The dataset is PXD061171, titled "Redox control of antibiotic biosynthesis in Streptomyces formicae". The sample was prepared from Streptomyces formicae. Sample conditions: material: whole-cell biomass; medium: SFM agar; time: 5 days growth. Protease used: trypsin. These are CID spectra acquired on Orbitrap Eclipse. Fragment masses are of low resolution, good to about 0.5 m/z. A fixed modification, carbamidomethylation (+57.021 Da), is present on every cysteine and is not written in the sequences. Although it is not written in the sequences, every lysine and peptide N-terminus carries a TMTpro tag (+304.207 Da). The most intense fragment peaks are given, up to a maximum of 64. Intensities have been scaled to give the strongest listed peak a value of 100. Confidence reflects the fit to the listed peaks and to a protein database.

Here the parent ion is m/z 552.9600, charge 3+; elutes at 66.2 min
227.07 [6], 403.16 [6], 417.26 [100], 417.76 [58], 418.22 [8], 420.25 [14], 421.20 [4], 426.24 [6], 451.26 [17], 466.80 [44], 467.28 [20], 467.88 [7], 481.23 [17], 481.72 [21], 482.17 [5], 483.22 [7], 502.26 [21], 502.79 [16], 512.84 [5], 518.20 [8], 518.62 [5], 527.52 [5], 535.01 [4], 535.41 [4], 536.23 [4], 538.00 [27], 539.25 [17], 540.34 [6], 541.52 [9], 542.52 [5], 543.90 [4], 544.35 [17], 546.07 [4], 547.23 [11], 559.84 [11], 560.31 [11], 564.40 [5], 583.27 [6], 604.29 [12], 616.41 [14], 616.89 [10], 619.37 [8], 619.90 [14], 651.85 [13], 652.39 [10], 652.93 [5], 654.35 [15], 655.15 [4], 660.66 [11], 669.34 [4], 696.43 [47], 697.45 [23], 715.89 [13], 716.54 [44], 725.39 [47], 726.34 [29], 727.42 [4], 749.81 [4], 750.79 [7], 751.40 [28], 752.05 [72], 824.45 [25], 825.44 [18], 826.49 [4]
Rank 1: DYIHVADLAQAH
Probability: 99%
Modifications: only the fixed ones
Formula: C68[13C]7H114N18[15N]2O22
Precursor mass error: -0.6 ppm
Explained intensity: 51%
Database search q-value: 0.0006
Source protein: UDP-glucose 4-epimerase (KY5_0697c, A0A291Q2J6)
Residues: 218-229
Organism: Streptomyces formicae
Neutral mass: 1655.858 Da
Stretches of unproven order: none
What each peak is: 227.07 (y2+); 417.26 (b4++); 420.25 (b1+); 421.20 (b1+ iso1); 426.24 (y4+); 466.80 (b5++); 481.23 (y9++); 502.26 (b6++); 538.00 (y10++); 539.25 (y5+); 540.34 (y5+ iso1); 547.23 (prec-H2O+++); 559.84 (b7++); 583.27 (b2+); 616.41 (b8++); 619.37 (y11++); 651.85 (b9++); 654.35 (y6+); 696.43 (b3+); 697.45 (b3+ iso1); 715.89 (b10++); 725.39 (y7+); 751.40 (b11++); 824.45 (y8+)